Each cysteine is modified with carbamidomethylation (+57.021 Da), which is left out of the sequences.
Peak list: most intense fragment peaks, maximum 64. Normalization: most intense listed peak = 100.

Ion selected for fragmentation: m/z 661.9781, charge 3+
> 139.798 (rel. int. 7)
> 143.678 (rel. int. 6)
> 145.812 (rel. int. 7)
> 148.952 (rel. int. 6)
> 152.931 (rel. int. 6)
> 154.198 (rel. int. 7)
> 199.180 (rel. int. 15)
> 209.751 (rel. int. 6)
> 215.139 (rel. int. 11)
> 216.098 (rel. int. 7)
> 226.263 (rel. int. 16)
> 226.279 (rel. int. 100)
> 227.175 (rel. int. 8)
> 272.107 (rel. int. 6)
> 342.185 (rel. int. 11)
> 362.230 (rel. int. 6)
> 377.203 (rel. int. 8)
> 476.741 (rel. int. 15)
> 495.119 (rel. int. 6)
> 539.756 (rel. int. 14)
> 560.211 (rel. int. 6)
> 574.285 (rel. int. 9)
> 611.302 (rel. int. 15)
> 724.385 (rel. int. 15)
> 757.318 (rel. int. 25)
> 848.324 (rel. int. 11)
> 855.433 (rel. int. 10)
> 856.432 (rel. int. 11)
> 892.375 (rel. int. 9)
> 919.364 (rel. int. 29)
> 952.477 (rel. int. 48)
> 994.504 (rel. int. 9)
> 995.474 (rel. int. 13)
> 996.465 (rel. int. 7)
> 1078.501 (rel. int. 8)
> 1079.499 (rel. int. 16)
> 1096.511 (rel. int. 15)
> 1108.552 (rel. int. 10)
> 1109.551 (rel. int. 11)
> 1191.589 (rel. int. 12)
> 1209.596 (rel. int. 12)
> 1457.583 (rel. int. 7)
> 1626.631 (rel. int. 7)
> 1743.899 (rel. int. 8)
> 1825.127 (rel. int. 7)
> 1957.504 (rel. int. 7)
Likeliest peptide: IPM[+15.9949]GGTDCALPMIYATEK
Confidence: good, 90%
Mods: oxidation on M3 | Molecular formula: C85H138N20O28S3 | Mass error: -1.4 ppm | Share of listed intensity explained: 28% | Bond coverage: 7 of 17 | Protein: TROVE domain-containing protein (CHLRE_17g726850v5, A0A2K3CQP7) | Protein's organism: Chlamydomonas reinhardtii | Precursor neutral mass: 1982.912 Da | Residues the ladder does not order: I1-C8, Y14-A15, T16-K18
Fragment ions:
- y8, 952.48
- b9, 919.36
- y8^2, 476.74
- y6, 724.39
- y5, 611.30
- int. LPM, 342.19
- b8, 848.32
- y7, 855.43
- y3, 377.20
- int. GGT, 216.10

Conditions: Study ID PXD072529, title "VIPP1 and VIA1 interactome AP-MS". Species in the dataset: Synechocystis sp. PCC 6803 and Chlamydomonas reinhardtii. Conditions of this sample: extract: co-immunoprecipitation eluate, in-gel trypsin digest. Digestion of the proteins employed trypsin. How were the ions fragmented? By HCD.